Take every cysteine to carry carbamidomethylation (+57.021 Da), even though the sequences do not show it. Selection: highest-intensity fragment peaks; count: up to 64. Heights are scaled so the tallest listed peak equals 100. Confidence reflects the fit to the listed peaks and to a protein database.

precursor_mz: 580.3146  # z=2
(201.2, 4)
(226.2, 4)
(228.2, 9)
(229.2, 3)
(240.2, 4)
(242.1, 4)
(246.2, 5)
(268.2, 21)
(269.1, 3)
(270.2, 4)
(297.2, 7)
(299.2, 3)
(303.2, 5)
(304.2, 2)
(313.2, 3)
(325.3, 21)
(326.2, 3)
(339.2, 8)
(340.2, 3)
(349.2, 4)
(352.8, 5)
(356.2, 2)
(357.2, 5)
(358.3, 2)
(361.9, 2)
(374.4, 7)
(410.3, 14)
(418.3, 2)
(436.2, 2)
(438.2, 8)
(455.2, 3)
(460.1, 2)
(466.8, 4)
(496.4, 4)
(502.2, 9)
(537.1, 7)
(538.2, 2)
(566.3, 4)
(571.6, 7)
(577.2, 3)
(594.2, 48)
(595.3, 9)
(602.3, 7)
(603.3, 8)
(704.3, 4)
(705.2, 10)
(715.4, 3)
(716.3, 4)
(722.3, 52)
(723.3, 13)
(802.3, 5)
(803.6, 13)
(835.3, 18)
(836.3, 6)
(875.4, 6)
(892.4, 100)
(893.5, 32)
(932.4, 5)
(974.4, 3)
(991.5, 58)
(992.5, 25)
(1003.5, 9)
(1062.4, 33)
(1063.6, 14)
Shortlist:
* PAVGLQGYQAR (99%)
Modifications: none | Monoisotopic mass: 1158.6146 Da | Explained intensity: 77% | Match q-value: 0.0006 | Source protein: Succinate--CoA ligase [ADP-forming] subunit beta (sucC, P80886) | Location: 151-161 | Termini: one end was not made by the enzyme | Order not shown by the fragments: Y8-Q9, A10-R11
Ion assignments:
m/z 892.4: y8
m/z 991.5: y9
m/z 722.3: y6
m/z 594.2: y5
m/z 1062.4: y10
m/z 893.5: y8 M+1
m/z 992.5: y9 M+1
m/z 325.3: b4
m/z 268.2: b3
m/z 835.3: y7
m/z 1063.6: y10 M+1
m/z 410.3: a5
m/z 723.3: y6 M+1
m/z 705.2: y6-NH3
m/z 228.2: y2-H2O
m/z 595.3: y5 M+1
m/z 438.2: b5
m/z 297.2: a4
m/z 537.1: y4
m/z 875.4: y8-NH3
m/z 836.3: y7 M+1
m/z 246.2: y2
m/z 357.2: y3-NH3
m/z 240.2: a3
m/z 566.3: b6
m/z 704.3: y6-H2O
m/z 974.4: y9-NH3
m/z 577.2: y5-NH3
m/z 356.2: y3-H2O

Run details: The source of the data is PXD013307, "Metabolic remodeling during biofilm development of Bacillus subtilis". Taxonomy: Bacillus subtilis subsp. subtilis NCIB 3610 = ATCC 6051 = DSM 10. Digestion protease: trypsin. Fragmentation technique: HCD. Fragment m/z values are accurate only to about 0.5.